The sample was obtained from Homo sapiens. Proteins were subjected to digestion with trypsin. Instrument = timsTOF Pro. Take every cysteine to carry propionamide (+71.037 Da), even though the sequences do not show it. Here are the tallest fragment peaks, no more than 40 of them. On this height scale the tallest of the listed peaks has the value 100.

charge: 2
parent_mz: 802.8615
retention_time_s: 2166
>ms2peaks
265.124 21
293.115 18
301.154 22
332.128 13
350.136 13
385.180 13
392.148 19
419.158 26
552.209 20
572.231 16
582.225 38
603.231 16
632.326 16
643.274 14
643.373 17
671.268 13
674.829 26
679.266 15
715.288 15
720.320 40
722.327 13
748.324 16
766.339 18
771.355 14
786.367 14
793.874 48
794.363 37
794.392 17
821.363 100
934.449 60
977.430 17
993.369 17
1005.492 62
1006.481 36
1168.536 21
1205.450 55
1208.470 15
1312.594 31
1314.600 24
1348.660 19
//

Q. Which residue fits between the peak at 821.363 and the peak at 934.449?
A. The two peaks differ by 113.086; this matches leucine or isoleucine (L/I), residue mass 113.084.

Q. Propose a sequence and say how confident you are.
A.
1) YEGSYALTSEEAER (99%)

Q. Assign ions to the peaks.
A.
821.363,y7
1005.492,y9
934.449,y8
720.320,y6
582.225,b5-H2O
1312.594,y12
419.158,b4-H2O
1168.536,y10
293.115,b2
766.339,b7-H2O
643.274,a6
671.268,b6
350.136,b3
332.128,b3-H2O

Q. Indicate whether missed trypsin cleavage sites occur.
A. No missed sites.

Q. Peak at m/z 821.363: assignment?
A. The annotation at m/z 821.363 is y7, which stands for the last 7 residues (TSEEAER), charge 1+.